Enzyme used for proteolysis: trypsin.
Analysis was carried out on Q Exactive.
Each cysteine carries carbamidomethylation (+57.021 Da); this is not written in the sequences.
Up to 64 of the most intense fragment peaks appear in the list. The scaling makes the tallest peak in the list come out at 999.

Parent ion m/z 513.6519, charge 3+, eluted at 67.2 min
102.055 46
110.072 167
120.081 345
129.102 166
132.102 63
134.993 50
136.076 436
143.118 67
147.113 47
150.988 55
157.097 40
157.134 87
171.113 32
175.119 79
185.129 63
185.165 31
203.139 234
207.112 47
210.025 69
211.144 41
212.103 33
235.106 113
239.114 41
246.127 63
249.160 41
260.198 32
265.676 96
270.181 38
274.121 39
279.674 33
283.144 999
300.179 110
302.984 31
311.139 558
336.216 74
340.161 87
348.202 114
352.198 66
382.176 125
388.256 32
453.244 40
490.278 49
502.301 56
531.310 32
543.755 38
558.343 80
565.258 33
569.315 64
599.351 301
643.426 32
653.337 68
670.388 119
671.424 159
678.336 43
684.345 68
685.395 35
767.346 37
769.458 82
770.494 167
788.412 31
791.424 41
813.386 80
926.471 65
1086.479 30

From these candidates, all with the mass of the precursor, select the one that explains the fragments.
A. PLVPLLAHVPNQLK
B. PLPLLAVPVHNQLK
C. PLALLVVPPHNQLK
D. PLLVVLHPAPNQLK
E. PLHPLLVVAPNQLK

E, namely PLHPLLVVAPNQLK. b and y ion matches: 7 for A, 5 for B, 5 for C, 8 for D and 15 for E.

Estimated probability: 99%
Ions assigned:
ion	m/z
y(5)	599.351
b(7)	770.494
immonium H	110.072
y(1)-H2O	129.102
b(6)	671.424
y(6)	670.388
b(3)	348.202
y(5)++	300.179
int(PNQ)	340.161
y(7)	769.458
b(5)	558.343
b(6)++	336.216
y(4)	502.301
y(1)	147.113
b(2)	211.144
int(PNQL)	453.244
int(VVA)	270.181
b(5)++	279.674
y(2)	260.198
y(3)	388.256
a(6)	643.426